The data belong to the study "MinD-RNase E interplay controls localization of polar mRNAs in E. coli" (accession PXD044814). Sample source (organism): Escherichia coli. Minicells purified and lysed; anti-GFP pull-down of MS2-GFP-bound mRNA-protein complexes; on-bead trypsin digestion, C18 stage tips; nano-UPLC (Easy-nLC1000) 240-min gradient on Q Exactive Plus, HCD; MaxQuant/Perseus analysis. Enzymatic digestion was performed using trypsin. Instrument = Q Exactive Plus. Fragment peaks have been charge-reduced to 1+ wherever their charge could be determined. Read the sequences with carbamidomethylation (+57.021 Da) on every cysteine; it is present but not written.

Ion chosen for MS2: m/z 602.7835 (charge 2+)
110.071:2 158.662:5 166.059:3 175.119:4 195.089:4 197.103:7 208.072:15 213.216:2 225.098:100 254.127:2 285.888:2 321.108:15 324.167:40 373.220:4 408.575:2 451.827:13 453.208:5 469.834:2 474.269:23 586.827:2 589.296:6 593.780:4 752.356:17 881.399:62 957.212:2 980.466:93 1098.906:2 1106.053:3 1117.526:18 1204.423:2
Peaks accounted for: b2 at 225.098, y8 at 980.466, y7 at 881.399, b3 at 324.167, y4 at 474.269, y9 at 1117.526, y6 at 752.356, a2 at 197.103, y5 at 589.296, b4 at 453.208, y1 at 175.119, precursor-H2O^2 at 593.780, y3 at 373.220, H immonium at 110.071
Candidate sequences:
- SHVEYDTPTR | 99%
Modifications: none; Theoretical neutral mass: 1203.5520 Da; Precursor mass error: +0.4 ppm; Explained intensity: 83%; Bonds covered: 8 of 9; Species: Escherichia coli; Peptide ends: one end was not made by the enzyme; Order not fixed by the main ion series: P8-T9